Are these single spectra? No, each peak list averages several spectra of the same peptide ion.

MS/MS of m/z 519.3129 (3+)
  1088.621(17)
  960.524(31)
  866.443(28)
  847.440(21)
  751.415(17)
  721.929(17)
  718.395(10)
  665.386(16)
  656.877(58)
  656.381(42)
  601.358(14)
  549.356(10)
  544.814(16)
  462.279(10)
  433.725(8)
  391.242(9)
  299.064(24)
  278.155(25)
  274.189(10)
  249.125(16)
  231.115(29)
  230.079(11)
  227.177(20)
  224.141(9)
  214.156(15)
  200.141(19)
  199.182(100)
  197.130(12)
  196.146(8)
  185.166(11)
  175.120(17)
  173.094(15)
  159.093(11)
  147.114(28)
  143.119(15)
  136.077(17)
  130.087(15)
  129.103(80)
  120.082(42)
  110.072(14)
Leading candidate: IIQLKLEQQALMK - near certain, 99%
Modified residues: none
Molecular formula: C70H126N18O19S
Share of listed intensity explained: 60%
Assigned peaks:
  1088.621(17) = y9
  960.524(31) = y8
  866.443(28) = none
  847.440(21) = y7
  751.415(17) = none
  721.929(17) = y12^2
  718.395(10) = y6
  665.386(16) = y11^2
  656.877(58) = y11-NH3^2
  656.381(42) = y11-H2O^2
  601.358(14) = y10^2
  549.356(10) = none
  544.814(16) = y9^2
  462.279(10) = y4
  433.725(8) = none
  391.242(9) = y3
  299.064(24) = none
  278.155(25) = y2
  274.189(10) = none
  249.125(16) = none
  231.115(29) = none
  230.079(11) = none
  227.177(20) = b2
  224.141(9) = none
  214.156(15) = none
  200.141(19) = none
  199.182(100) = a2
  197.130(12) = none
  196.146(8) = none
  185.166(11) = none
  175.120(17) = none
  173.094(15) = none
  159.093(11) = none
  147.114(28) = y1
  143.119(15) = none
  136.077(17) = none
  130.087(15) = y1-NH3
  129.103(80) = y1-H2O
  120.082(42) = none
  110.072(14) = none

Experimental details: Biological source: Escherichia coli. Fragmentation | HCD.